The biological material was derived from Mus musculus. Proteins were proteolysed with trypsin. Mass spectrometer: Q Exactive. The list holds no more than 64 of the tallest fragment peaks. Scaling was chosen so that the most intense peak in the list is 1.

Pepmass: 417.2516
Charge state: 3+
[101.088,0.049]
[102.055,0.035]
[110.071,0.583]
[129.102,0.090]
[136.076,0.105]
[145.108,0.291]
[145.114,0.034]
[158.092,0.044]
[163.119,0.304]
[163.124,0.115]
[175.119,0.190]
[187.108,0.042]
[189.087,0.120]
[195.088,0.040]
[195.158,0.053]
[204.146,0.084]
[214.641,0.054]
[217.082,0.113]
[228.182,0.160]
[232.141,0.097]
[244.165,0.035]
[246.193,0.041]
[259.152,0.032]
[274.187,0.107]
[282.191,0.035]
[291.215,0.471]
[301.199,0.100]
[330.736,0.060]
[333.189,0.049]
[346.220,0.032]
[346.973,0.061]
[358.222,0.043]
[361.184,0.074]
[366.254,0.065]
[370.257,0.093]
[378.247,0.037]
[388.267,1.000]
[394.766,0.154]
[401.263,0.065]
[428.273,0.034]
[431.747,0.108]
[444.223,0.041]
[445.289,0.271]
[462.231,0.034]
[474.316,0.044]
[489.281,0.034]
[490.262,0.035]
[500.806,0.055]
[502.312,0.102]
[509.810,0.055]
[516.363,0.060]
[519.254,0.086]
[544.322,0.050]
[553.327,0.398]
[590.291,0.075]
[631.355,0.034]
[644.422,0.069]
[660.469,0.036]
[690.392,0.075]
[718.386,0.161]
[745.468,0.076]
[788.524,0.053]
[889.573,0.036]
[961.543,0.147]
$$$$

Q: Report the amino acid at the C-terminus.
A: K, lysine.

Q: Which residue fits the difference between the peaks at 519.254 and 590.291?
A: Here the gap is 71.037, a match for alanine (A) with its residue mass of 71.037.

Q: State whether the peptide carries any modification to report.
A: Yes, report an iTRAQ 4-plex tag on the N-terminus, an iTRAQ 4-plex tag on K6 and an iTRAQ 4-plex tag on K8.

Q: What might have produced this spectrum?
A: (+144.10)-SETGAK(+144.10)PK(+144.10) 99%

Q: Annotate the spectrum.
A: y2 at 388.27 | y1 at 291.22 | cleaved tag at 145.11 | y6++ at 445.29 | y5++ at 394.77 | b6++ at 431.75 | y1-NH3 at 274.19 | int. TGAK(+144.10) at 502.31 | b1 at 232.14 | y2-H2O at 370.26 | b4 at 519.25 | a1 at 204.15 | b5 at 590.29 | b2 at 361.18 | y4++ at 366.25 | int. GAK(+144.10) at 401.26 | y3++ at 330.74 | y7++ at 509.81 | y7-H2O++ at 500.81 | y5 at 788.52 | a2 at 333.19 | b3-H2O at 444.22 | y3 at 660.47 | y6 at 889.57 | imm. E at 102.06 | b3 at 462.23

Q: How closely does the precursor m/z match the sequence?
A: With a calculated m/z of 417.2541, the error comes to -5.9 ppm.

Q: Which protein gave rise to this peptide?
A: Protein SPATA31F3 (Spata31f3, Q80YD3), residues 328 to 335.

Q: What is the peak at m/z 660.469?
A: Peak at m/z 660.469, assigned y3: the last 3 residues (KPK), charge 1+.

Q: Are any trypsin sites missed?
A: Zero missed sites.